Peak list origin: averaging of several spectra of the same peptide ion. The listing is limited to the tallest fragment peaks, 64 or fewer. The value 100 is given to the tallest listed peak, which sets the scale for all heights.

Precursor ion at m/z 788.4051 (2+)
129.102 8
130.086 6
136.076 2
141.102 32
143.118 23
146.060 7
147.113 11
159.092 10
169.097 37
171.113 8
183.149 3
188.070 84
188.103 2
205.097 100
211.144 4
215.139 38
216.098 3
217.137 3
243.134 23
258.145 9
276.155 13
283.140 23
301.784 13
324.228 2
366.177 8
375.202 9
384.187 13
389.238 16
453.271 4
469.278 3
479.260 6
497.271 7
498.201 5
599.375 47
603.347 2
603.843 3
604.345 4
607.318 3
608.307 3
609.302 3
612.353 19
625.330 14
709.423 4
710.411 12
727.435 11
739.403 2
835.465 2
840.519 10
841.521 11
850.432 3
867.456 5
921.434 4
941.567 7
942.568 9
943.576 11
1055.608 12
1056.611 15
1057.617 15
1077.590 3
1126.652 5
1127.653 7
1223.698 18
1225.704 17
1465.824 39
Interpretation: LEPT(ph)NTLQPILEK
Chance of being right: 99%
Mods: phosphorylation on T4
Calculated mass: 1574.7957 Da
Share of listed intensity explained: 31%
Residues the ladder does not order: L1-E2, P3-T4, P9-I10
Fragment assignments: 129.102 -> y1-H2O, 130.086 -> y1-NH3, 147.113 -> y1, 215.139 -> a2, 243.134 -> b2, 258.145 -> y2-H2O, 276.155 -> y2, 324.228 -> PIL internal, 389.238 -> y3, 453.271 -> PILE internal, 599.375 -> y5, 709.423 -> y6-H2O, 710.411 -> y6-NH3, 727.435 -> y6, 840.519 -> y7, 941.567 -> y8, 1055.608 -> y9, 1056.611 -> y9 isotope, 1057.617 -> y9 2nd isotope

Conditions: Taxonomy: Escherichia coli. Peptides were fragmented with HCD.